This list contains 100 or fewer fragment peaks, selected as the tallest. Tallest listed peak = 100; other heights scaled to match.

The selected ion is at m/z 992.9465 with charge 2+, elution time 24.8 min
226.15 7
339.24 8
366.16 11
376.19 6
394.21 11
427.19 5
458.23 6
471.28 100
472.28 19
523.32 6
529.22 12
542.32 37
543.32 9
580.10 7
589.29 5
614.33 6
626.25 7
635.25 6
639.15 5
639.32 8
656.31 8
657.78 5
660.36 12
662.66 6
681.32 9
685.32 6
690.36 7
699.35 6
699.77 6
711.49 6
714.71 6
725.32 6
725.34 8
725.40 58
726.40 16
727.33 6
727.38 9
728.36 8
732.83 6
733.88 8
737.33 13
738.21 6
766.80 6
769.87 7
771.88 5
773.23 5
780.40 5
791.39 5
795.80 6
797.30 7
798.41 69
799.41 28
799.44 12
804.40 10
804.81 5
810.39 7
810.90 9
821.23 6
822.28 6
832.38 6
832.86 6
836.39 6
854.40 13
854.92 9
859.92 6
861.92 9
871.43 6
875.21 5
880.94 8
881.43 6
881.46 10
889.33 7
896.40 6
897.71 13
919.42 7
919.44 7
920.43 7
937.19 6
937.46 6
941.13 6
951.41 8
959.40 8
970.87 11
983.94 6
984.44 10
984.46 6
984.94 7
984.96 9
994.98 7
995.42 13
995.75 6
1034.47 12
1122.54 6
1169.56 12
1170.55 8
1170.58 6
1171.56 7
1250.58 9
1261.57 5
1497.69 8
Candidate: SYRGPVSGTEPEPVYSME (prob. 75%) / something unlisted (prob. 25%)
Measured neutral mass: 1983.878 Da
Ion assignments: y3 at 366.16, y4 at 529.22, b6 at 660.36, y6 at 725.40, y6 isotope at 726.40, b8 at 804.40, y7-H2O at 836.39, y7 at 854.40, y8 at 951.41, precursor-H2O²⁺ at 983.94, b10 at 1034.47

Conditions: This one is from Homo sapiens. Sample details: material: neural retina; clinical group: healthy (no visual impairment). Proteins were subjected to digestion with chymotrypsin. The spectra were recorded on timsTOF Pro 2. Expect fragment mass errors of up to 0.5 m/z.